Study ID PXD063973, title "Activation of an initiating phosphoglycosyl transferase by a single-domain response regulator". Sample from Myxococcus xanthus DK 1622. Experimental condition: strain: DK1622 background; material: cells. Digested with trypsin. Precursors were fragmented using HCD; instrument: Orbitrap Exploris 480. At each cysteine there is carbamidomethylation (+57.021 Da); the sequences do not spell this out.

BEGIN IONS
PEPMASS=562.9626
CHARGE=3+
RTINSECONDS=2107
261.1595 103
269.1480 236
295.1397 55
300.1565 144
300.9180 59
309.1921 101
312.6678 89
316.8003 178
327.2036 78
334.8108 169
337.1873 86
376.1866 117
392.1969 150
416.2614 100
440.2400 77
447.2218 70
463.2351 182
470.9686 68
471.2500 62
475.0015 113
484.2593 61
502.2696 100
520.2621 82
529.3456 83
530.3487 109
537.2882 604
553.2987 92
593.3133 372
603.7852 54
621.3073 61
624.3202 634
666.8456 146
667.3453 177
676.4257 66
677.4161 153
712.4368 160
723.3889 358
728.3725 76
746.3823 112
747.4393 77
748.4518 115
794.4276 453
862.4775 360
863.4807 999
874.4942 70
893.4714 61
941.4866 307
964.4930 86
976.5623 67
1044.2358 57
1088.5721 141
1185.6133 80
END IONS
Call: GPSLFPFFAVSPGHAR - very strong, 99%
Modified residues: none
Error: -1.1 ppm
Cleavages seen: 9 of 15
Taxon: Myxococcus xanthus
Peptide ends: one end was not made by the enzyme
Peak labels: [(261.1595, "LF internal"), (269.1480, "y_5^2"), (312.6678, "y_6^2"), (337.1873, "b_4-H2O"), (392.1969, "FPF internal"), (440.2400, "y_4"), (463.2351, "PFFA internal"), (471.2500, "y_9^2"), (484.2593, "b_5-H2O"), (502.2696, "b_5"), (520.2621, "y_5-NH3"), (537.2882, "y_5"), (593.3133, "y_11^2"), (624.3202, "y_6"), (666.8456, "y_12^2"), (667.3453, "y_12^2 iso1"), (723.3889, "y_7"), (728.3725, "b_7-H2O"), (746.3823, "b_7"), (794.4276, "y_8"), (941.4866, "y_9"), (964.4930, "b_9"), (1088.5721, "y_10"), (1185.6133, "y_11")]